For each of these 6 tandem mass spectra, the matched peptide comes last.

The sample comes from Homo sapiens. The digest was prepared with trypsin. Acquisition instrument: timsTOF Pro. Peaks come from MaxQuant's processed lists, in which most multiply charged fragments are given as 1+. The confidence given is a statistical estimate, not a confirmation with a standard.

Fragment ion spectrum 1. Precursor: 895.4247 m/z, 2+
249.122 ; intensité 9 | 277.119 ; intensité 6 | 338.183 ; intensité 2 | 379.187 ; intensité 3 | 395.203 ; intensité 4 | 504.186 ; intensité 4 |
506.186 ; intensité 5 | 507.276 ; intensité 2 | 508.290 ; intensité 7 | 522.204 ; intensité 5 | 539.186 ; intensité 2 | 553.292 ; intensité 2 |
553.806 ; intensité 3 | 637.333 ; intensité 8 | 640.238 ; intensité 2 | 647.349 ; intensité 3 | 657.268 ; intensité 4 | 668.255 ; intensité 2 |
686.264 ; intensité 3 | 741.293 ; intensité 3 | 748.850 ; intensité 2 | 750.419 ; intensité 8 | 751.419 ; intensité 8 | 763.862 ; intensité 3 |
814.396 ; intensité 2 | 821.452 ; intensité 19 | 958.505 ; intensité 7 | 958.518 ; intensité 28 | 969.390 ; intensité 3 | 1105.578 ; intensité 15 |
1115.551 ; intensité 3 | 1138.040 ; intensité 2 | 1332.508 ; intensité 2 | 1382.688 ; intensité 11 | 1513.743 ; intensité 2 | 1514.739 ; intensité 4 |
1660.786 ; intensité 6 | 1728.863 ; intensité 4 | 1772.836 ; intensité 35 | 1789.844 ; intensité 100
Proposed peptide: EFMNYFHALEIGYR
ID confidence: 0.99
Other contenders: none close
Mods: none; Monoisotopic mass: 1788.8294 Da; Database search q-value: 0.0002; Species: Homo sapiens
Fragment annotation:
- y2, 338.183
- y3, 395.203
- y4, 508.290
- y5, 637.333
- y6, 750.419
- y7, 821.452
- y8, 958.505
- y9, 1105.578
- y9^2+, 553.292
- y11, 1382.688
- y12, 1513.743
- y13, 1660.786
- b2, 277.119
- b4, 522.204
- b7, 969.390
- y12-NH3^2+, 748.850
- b4-H2O, 504.186
- a2, 249.122
- precursor, 1789.844
- y12 isotope, 1514.739

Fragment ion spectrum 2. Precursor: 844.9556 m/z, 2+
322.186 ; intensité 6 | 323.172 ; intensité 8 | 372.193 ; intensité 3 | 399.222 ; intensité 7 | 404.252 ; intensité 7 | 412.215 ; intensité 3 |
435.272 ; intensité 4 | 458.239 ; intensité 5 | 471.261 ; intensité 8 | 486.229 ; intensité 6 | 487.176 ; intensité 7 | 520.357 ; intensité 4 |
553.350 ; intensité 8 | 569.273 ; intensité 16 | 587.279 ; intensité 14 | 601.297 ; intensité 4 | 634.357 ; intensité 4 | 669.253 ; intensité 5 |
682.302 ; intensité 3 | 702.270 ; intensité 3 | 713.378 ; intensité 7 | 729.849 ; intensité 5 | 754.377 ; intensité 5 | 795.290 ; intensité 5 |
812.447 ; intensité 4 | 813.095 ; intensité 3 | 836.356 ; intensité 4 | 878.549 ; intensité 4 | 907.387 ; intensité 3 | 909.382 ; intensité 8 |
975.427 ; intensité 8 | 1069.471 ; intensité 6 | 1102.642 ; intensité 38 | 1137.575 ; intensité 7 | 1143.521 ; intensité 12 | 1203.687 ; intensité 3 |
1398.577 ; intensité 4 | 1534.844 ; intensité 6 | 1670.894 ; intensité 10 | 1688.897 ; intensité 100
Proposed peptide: KDQVELVENMVTVGK
ID confidence: 0.90
Other contenders: none close
Mods: none; Monoisotopic mass: 1687.8815 Da; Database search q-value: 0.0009; Species: Homo sapiens
Fragment annotation:
- y4, 404.252
- y6, 634.357
- b3, 372.193
- b4, 471.261
- b6, 713.378
- b7, 812.447
- precursor, 1688.897

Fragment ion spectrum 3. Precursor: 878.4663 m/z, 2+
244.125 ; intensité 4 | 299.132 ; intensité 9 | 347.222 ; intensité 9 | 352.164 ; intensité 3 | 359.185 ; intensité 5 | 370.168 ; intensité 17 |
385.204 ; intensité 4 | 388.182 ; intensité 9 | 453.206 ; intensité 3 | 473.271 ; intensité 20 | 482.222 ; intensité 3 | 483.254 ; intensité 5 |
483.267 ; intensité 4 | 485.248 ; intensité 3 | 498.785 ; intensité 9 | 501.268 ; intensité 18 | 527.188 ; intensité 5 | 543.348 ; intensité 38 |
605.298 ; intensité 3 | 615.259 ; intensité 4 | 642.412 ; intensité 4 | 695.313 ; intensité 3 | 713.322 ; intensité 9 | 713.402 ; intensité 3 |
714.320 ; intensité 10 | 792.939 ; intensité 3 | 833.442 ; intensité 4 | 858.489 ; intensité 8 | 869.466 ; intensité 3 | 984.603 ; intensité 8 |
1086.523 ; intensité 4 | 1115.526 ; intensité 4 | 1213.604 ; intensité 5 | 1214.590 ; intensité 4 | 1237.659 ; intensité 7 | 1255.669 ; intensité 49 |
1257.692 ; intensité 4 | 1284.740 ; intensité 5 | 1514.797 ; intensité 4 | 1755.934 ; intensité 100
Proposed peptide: TAASGIPYHSEVPVSLK
ID confidence: 0.90
Other contenders: none close
Mods: none; Monoisotopic mass: 1754.9203 Da; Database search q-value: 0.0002; Species: Homo sapiens
Fragment annotation:
- y5, 543.348
- y6, 642.412
- y8, 858.489
- y11, 1255.669
- y13^2+, 713.402
- b3, 244.125
- b5, 388.182
- b6, 501.268
- b12, 1213.604
- y11-H2O, 1237.659
- b5-H2O, 370.168
- b6-H2O, 483.254
- a6, 473.271
- precursor-H2O^2+, 869.466
- precursor, 1755.934
- int. HSEV, 453.206
- int. PYHSEV, 713.322

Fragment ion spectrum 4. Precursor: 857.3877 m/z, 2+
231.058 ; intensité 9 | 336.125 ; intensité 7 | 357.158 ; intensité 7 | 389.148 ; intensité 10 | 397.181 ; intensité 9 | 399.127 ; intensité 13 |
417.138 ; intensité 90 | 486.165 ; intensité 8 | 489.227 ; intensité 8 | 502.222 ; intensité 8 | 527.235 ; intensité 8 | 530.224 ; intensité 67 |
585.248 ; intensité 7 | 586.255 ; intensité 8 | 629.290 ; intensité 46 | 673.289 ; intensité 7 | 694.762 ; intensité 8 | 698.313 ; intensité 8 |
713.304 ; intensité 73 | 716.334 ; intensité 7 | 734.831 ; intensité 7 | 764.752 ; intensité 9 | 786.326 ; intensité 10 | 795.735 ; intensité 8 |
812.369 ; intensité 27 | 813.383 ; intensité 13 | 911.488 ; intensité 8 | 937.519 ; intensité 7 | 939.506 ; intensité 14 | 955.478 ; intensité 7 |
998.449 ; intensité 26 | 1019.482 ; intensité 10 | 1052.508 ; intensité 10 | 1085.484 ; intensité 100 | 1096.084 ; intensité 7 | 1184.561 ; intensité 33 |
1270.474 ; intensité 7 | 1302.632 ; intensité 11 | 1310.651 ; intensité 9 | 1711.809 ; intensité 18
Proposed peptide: DDWLVSWVQSYC[Carbamidomethyl]R
ID confidence: 0.99
Other contenders: none close
Mods: carbamidomethylation on C12; Monoisotopic mass: 1712.7617 Da; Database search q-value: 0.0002; Species: Homo sapiens
Fragment annotation:
- y4, 585.248
- y5, 713.304
- y6, 812.369
- y7, 998.449
- y8, 1085.484
- y9, 1184.561
- b2, 231.058
- b3, 417.138
- b4, 530.224
- b5, 629.290
- b6, 716.334
- b3-H2O, 399.127
- b6-H2O, 698.313
- a3, 389.148

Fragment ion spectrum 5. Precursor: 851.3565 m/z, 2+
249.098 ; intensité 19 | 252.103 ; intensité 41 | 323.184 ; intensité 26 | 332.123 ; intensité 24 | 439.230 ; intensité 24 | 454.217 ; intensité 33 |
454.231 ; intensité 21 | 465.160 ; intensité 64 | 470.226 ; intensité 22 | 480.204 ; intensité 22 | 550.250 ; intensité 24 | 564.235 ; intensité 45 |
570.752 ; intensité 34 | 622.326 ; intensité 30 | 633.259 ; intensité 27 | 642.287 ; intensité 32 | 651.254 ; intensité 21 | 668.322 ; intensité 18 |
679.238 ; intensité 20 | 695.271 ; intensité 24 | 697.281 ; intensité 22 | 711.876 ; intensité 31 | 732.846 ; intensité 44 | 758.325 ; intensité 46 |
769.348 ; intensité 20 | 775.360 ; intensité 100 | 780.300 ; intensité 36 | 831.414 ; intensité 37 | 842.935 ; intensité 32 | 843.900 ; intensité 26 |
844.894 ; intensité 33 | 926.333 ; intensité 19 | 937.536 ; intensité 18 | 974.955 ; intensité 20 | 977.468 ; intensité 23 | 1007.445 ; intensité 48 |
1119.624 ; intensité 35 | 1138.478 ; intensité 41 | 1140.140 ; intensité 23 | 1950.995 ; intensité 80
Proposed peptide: GEDYVMTMPYAHC[Carbamidomethyl]K
ID confidence: 0.90
Other contenders: none close
Mods: carbamidomethylation on C13; Monoisotopic mass: 1700.6997 Da; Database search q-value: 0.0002; Species: Homo sapiens
Fragment annotation:
- y6, 775.360
- y8, 1007.445
- y9, 1138.478
- y12^2+, 758.325
- b4, 465.160
- b5, 564.235
- b6, 695.271

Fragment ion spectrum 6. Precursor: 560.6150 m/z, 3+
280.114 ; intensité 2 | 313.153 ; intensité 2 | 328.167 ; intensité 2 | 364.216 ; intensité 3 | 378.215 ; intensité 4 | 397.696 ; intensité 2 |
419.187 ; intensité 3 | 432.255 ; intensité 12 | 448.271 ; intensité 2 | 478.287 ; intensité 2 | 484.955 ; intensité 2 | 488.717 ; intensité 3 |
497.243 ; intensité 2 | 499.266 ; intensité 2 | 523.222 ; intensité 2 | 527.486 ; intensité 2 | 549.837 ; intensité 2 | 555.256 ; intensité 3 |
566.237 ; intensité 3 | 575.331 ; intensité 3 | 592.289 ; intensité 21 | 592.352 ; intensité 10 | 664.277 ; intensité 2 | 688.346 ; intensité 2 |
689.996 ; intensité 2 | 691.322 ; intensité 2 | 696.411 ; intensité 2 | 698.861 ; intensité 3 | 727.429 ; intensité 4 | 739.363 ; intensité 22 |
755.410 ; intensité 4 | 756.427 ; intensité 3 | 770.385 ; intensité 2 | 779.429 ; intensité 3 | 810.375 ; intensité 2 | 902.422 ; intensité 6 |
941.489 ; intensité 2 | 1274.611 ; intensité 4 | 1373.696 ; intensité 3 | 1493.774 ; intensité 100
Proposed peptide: GEPGRPALYFC[Carbamidomethyl]GSIR
ID confidence: 0.99
Other contenders: none close
Mods: carbamidomethylation on C11; Monoisotopic mass: 1678.8250 Da; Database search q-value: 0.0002; Species: Homo sapiens
Fragment annotation:
- y4, 432.255
- y5, 592.289
- y6, 739.363
- y7, 902.422
- y12^2+, 698.861
- y13, 1493.774
- b5, 497.243
- b9, 941.489